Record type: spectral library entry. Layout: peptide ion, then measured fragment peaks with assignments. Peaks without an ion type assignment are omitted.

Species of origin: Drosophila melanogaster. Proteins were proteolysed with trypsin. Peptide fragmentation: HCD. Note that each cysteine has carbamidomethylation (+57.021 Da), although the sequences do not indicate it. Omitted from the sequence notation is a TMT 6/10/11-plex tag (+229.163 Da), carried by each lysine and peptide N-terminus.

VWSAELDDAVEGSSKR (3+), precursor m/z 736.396
1146.57 <149> <b8 isotope>
1145.57 <141> <b8>
1030.54 <88> <b7>
892.51 <98> <y6>
875.48 <89> <y6-NH3>
847.44 <90> <y14 2+ isotope>
846.94 <74> <y14 2+>
802.43 <229> <b5>
763.46 <123> <y5>
746.44 <101> <y5-NH3>
730.73 <96> <parent-NH3 3+>
673.39 <107> <b4>
602.35 <105> <b3>
589.32 <147> <y9 2+>
531.81 <216> <y8 2+>
515.32 <93> <b2>
382.24 <99> <y5 2+>
329.24 <313> <b1>
301.24 <250> <a1>
230.17 <999> <intact tag>
175.12 <317> <y1>
159.09 <349> <immonium W>
159.08 <81> <int. SA>
Assignment confidence: 0.99

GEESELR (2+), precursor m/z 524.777
761.35 <233> <b5>
733.36 <293> <a5>
633.32 <102> <y5>
632.31 <353> <b4>
614.30 <154> <b4-H2O>
604.32 <165> <a4>
545.28 <367> <b3>
517.28 <192> <a3>
504.28 <155> <y4>
416.23 <241> <b2>
388.24 <148> <a2>
288.20 <713> <y2>
287.19 <97> <b1>
271.18 <178> <y2-NH3>
259.09 <67> <int. EE>
241.08 <69> <int. EE-H2O>
230.17 <417> <intact tag>
217.08 <155> <int. ES>
199.07 <81> <int. ES-H2O>
175.12 <999> <y1>
158.09 <383> <y1-NH3>
112.09 <115> <immonium R-NH3>
102.06 <262> <immonium E>
Assignment confidence: 0.99